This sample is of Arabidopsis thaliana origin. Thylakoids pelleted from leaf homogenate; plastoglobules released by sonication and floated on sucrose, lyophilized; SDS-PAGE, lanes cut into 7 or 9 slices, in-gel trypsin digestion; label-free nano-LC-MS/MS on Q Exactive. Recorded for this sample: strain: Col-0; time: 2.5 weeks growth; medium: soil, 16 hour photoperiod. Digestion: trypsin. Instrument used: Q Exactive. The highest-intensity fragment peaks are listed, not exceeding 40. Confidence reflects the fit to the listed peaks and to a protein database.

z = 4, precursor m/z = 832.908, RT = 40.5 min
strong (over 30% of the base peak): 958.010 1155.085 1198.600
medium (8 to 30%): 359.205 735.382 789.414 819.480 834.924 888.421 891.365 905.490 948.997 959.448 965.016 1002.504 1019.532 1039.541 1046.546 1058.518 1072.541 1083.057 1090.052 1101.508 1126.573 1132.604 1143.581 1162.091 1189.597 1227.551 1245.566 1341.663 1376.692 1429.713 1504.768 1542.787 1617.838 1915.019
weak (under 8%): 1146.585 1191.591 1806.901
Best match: SAEYMTHAPLGSLNSVGGVATEINAVNYVSPR and an aluminium ion in place of three protons (+23.958 Da), position not fixed by the fragments
Match probability: 40%
Other possibilities: something unlisted (60%)
Neutral mass: 3327.603 Da
Assigned peaks: 359.205 y3 | 735.382 y6 | 891.365 b8 | 905.490 y8 | 1002.504 y9-NH3 | 1019.532 y9 | 1101.508 b10 | 1162.091 y23-H2O++ | 1227.551 b12-H2O | 1245.566 b12